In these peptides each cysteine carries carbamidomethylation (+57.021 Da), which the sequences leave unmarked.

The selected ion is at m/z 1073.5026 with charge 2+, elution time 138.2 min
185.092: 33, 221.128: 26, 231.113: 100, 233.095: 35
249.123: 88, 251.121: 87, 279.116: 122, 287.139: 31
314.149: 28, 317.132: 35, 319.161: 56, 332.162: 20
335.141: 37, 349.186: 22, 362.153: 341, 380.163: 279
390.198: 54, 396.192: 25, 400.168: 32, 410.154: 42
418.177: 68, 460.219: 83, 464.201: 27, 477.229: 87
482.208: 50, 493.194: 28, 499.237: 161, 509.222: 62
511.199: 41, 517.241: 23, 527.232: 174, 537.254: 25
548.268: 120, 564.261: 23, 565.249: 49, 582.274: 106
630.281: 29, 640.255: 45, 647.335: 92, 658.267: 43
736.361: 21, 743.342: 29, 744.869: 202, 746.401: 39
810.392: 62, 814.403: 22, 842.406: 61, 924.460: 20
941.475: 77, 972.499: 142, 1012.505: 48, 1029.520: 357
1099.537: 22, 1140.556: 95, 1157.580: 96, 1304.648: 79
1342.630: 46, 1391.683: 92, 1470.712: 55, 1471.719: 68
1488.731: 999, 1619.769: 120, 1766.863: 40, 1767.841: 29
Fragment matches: int PS at 185.09; a2 at 221.13; b2-18 at 231.11; int TM at 233.10; b2 at 249.12; int MF-28 at 251.12; int MF at 279.12; int PSF-18 at 314.15; y3 at 319.16; int PSF at 332.16; b3-18 at 362.15; b3 at 380.16; y4 at 390.20; int MFM at 410.15; int PSFQ at 460.22; y5 at 477.23; a4 at 499.24; b4-18 at 509.22; int PSFQG at 517.24; b4 at 527.23; y6 at 548.27; a5 at 630.28; b5-18 at 640.26; y7 at 647.34; b5 at 658.27; y15-17^2 at 736.36; y15^2 at 744.87; y8 at 746.40; y16^2 at 810.39; y10 at 972.50; y11 at 1029.52; y12-17 at 1140.56; y12 at 1157.58; y13 at 1304.65; y14 at 1391.68; y15-18 at 1470.71; y15-18 13C at 1471.72; y15 at 1488.73; y16 at 1619.77
Suggested sequence: FTMFMPSFQGPEVVASAGDK, 99%
Mass error: -0.2 ppm | Share of listed intensity explained: 82%

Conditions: Species sampled: Aquifex aeolicus. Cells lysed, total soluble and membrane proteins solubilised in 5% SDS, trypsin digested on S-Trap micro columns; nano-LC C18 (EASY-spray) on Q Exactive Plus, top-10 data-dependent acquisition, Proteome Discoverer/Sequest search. Sample details: strain: VF5; material: cells; medium: SME mineral medium with thiosulfate under H2/CO2; time: late exponential phase; extract: total protein extract (5% SDS), S-Trap digestion. The digestion used trypsin. The method of fragmentation was HCD.